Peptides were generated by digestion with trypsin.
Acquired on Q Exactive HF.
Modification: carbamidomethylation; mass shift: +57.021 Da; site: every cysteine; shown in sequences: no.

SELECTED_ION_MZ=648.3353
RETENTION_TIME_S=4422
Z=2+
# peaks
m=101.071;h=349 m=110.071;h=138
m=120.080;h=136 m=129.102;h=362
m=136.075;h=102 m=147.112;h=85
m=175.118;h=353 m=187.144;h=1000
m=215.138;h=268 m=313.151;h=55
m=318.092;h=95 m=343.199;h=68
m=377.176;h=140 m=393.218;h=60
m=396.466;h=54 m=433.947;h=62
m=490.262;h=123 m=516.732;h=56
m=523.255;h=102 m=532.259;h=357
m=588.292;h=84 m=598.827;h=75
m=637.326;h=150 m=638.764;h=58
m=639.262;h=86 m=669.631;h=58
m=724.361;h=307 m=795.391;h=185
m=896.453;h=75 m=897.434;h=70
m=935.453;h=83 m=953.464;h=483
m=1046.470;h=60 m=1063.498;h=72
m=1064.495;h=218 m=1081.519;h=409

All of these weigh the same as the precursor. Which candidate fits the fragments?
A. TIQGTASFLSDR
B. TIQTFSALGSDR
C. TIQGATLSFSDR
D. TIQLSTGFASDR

Choice A (TIQGTASFLSDR). In terms of matched b and y ions, the counts are 11 for A, 6 for B, 8 for C and 6 for D.

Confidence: 0.99
Explained peaks:
101.071 imm Q
120.080 imm F
175.118 y1
187.144 a2
215.138 b2
343.199 b3
377.176 y3
490.262 y4
532.259 y10-H2O²⁺
637.326 y5
724.361 y6
795.391 y7
896.453 y8
935.453 y9-H2O
953.464 y9
1064.495 y10-NH3
1081.519 y10